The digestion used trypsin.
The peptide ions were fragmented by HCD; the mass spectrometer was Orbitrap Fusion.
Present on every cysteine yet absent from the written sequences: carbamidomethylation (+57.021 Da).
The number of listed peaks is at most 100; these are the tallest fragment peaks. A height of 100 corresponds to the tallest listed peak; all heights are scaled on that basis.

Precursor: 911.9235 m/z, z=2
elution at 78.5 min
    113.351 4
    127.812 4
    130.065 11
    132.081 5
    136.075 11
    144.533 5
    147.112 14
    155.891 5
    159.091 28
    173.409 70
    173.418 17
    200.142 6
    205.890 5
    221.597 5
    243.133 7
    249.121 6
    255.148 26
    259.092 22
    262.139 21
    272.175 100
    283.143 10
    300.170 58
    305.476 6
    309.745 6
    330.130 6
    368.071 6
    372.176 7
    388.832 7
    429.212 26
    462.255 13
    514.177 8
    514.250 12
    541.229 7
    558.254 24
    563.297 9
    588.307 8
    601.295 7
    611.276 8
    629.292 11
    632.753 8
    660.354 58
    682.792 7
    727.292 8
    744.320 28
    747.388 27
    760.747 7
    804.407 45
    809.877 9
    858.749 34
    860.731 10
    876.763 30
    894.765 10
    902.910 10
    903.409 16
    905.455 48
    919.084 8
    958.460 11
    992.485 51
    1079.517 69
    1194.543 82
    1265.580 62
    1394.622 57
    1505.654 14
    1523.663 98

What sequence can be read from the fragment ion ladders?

From precursor m/z 911.9235 and charge 2+, the neutral mass comes to 1821.832 Da.

Reading from the C-terminal end, the y series starts at water plus a proton (19.018):
y1 147.112: +128.094 = K
y2 262.139: +115.027 = D
y4 462.255: +200.116 = a gap consistent with L/I + S, or T + V
y5 563.297: +101.042 = T
y6 660.354: +97.057 = P
y7 747.388: +87.034 = S
y8 804.407: +57.019 = G
y9 905.455: +101.048 = T
y10 992.485: +87.030 = S
y11 1079.517: +87.032 = S
y12 1194.543: +115.026 = D
y13 1265.580: +71.037 = A
y14 1394.622: +129.042 = E
y15 1523.663: +129.041 = E
End of the y ladder to MH+: 299.18 = a gap consistent with L/I + W

b ladder from the N-terminus, baseline proton = 1.007:
b2 300.170: +299.163 = a gap consistent with L/I + W
b3 429.212: +129.042 = E
b4 558.254: +129.042 = E
b5 629.292: +71.038 = A
b6 744.320: +115.028 = D

Together the steps give [299.163]EEADSSTGSPT[200.116]DK, with each open stretch written as its mass.

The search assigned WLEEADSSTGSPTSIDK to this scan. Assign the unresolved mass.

299.163: WL, 299.163 by calculation
200.116: SI, 200.116 by calculation
Calculated mass 1821.827 Da; observed 1821.832 Da.

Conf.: 0.99
What each peak is:
147.112 y1 +K
262.139 y2 +D
462.255 y4 +SI
563.297 y5 +T
660.354 y6 +P
747.388 y7 +S
804.407 y8 +G
905.455 y9 +T
992.485 y10 +S
1079.517 y11 +S
1194.543 y12 +D
1265.580 y13 +A
1394.622 y14 +E
1523.663 y15 +E
300.170 b2 +WL
429.212 b3 +E
558.254 b4 +E
629.292 b5 +A
744.320 b6 +D
1505.654 y15-H2O
809.877 y16-H2O²⁺
611.276 b5-H2O
272.175 a2
601.295 a5
902.910 parent-H2O²⁺
903.409 parent-NH3²⁺
243.133 internal LE
259.092 internal EE
330.130 internal EEA
372.176 internal LEE
514.250 internal PTSID
159.091 imm(W)